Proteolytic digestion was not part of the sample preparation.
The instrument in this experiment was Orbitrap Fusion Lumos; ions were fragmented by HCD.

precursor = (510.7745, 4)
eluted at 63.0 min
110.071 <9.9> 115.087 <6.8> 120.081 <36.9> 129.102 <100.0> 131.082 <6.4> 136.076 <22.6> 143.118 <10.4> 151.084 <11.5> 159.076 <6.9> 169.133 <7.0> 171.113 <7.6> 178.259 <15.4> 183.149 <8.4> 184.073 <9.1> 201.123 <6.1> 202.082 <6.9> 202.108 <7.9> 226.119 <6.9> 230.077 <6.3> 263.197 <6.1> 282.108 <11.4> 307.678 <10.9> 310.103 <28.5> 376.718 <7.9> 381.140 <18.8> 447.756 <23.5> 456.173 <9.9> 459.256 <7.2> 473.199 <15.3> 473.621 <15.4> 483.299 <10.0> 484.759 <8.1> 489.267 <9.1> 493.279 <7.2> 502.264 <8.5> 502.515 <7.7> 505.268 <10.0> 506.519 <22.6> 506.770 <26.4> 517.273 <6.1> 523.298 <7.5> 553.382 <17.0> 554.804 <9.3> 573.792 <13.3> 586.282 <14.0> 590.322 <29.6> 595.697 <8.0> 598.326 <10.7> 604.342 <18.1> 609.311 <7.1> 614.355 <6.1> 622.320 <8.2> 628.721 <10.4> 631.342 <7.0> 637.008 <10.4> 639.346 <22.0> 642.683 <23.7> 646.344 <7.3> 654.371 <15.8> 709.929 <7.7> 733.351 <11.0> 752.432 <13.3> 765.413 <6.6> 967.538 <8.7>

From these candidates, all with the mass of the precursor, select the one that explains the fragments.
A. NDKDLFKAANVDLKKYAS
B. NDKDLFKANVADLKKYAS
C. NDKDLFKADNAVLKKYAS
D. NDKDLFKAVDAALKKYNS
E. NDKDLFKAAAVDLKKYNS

Choice D, NDKDLFKAVDAALKKYNS.

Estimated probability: 99%
Peak labels:
  120.081 F immonium
  590.322 y11^2
  506.770 parent-NH3^4 13C
  642.683 y17^3
  447.756 y8^2
  506.519 parent-NH3^4
  136.076 Y immonium
  639.346 y5
  604.342 y16^3
  654.371 y12^2
  473.199 b4
  586.282 b5
  752.432 y6
  573.792 b10^2
  733.351 b6
  143.118 int. AV-CO
  505.268 y9^2
  456.173 b4-NH3
  554.804 y10^2
  622.320 y5-NH3
  376.718 y6^2
  171.113 int. AV
  523.298 y14^3
  609.311 b11^2
  202.082 a2
  765.413 b14^2
  230.077 b2